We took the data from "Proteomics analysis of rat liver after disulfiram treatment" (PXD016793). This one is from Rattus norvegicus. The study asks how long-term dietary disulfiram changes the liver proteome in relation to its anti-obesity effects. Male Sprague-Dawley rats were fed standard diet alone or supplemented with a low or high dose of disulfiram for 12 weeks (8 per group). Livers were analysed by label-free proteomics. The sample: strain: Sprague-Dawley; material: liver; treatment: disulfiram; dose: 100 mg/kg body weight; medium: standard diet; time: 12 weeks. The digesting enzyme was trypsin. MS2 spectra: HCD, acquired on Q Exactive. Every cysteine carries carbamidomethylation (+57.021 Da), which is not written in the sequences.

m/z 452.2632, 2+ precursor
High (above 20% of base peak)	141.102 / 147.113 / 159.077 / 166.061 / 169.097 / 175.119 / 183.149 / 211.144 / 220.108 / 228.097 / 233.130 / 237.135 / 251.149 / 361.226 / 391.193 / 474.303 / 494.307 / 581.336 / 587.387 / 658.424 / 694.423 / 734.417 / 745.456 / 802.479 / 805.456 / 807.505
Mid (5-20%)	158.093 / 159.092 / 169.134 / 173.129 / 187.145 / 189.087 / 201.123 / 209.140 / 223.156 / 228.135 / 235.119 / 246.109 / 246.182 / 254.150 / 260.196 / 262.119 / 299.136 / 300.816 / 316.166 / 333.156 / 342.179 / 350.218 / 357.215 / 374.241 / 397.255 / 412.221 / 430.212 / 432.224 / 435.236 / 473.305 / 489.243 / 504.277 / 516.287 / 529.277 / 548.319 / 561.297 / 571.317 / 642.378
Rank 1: TGSALLSVR
Certainty: 90%
PTMs: none | Molecular formula: C38H70N12O13 | Precursor error: -7.4 ppm | Intensity explained: 25% | Bonds covered: 6 of 8 | Neutral mass: 902.512 Da | Residues the ladder does not order: L6-V8
Annotation: 175.119 = y1 | 474.303 = y4 | 587.387 = y5 | 658.424 = y6 | 745.456 = y7 | 802.479 = y8 | 159.077 = b2 | 246.109 = b3 | 158.093 = y1-NH3 | 228.097 = b3-H2O | 299.136 = b4-H2O | 412.221 = b5-H2O
Apparently also in the isolation window: VHITLSTHECAGLSER/4 at m/z 453.23, with 237.135 = b2 | 350.218 = b3 | 391.193 = y3 | 504.277 = y4 | 561.297 = y5